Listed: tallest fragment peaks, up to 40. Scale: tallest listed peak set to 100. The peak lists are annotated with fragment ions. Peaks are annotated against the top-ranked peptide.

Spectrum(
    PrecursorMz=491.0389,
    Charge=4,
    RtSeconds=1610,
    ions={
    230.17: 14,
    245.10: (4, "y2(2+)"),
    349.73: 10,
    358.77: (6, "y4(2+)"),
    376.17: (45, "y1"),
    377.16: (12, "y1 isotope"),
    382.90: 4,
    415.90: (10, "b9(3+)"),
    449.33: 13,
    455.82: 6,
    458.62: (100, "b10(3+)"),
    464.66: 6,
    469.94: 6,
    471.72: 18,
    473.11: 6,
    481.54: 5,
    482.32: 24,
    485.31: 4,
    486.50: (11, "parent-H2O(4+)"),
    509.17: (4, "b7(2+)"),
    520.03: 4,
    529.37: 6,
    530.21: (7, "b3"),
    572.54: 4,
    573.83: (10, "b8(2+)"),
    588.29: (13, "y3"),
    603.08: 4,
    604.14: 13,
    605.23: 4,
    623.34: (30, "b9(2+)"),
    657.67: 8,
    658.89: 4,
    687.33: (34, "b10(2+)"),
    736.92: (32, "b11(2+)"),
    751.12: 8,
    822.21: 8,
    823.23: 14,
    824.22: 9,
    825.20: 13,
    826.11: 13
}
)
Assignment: [TMT6plex]-NGERPPHEVQVIK[TMT6plex]
Confidence: 0.99
Modified residues: a TMT 6/10/11-plex tag on the N-terminus and a TMT 6/10/11-plex tag on K13
Calculated monoisotopic mass: 1960.1260 Da
Precursor error: +0.3 ppm
Backbone bonds with an ion: 7 of 12
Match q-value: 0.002
Observed mass: 1960.126 Da

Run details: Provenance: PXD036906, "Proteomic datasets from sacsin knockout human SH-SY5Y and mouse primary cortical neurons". The sample comes from Mus musculus. Digestion of the proteins employed trypsin. Ion dissociation was performed by CID. Fragment masses are of low resolution, good to about 0.5 m/z.